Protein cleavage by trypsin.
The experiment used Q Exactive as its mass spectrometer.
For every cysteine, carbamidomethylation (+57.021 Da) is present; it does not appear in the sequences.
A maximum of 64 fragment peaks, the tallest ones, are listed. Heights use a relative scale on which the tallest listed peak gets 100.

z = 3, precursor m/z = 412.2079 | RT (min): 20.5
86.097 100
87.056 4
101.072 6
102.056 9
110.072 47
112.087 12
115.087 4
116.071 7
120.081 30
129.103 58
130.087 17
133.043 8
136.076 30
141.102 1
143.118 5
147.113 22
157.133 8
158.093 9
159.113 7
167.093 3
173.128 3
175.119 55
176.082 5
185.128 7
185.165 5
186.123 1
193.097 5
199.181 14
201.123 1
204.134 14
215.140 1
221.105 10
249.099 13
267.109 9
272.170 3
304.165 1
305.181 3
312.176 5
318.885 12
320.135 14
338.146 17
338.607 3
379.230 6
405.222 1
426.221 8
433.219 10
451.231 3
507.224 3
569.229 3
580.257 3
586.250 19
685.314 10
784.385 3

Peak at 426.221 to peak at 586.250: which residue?
The residue mass of cysteine (C) with carbamidomethylation is 160.031, which matches the gap of 160.029.

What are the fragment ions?
175.12 [y1 +R]; 312.18 [y2 +H]; 426.22 [y3 +N]; 586.25 [y4 +C]; 685.31 [y5 +V]; 784.39 [y6 +V]; 267.11 [b2 +EH]; 338.15 [b3 +A]; 451.23 [b4 +L]; 158.09 [y1-NH3]; 569.23 [y4-NH3]; 249.10 [b2-H2O]; 320.14 [b3-H2O]; 433.22 [b4-H2O]; 102.06 [a1]; 157.13 [AL-CO internal]; 185.13 [AL internal]; 86.10 [imm. L/I]; 87.06 [imm. N]; 110.07 [imm. H]; 112.09 [imm. R-NH3]; 133.04 [imm. C(cam)]

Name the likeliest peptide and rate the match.
- EHALVVCNHR [99%]

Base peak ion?
That peak, m/z 86.097, is imm. L/I: the immonium ion of leucine or isoleucine.

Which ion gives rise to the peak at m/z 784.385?
The m/z 784.385 peak is y6, meaning the last 6 residues (VVCNHR), charge 1+.

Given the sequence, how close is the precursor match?
A theoretical m/z of 412.2085 puts the error at -1.5 ppm.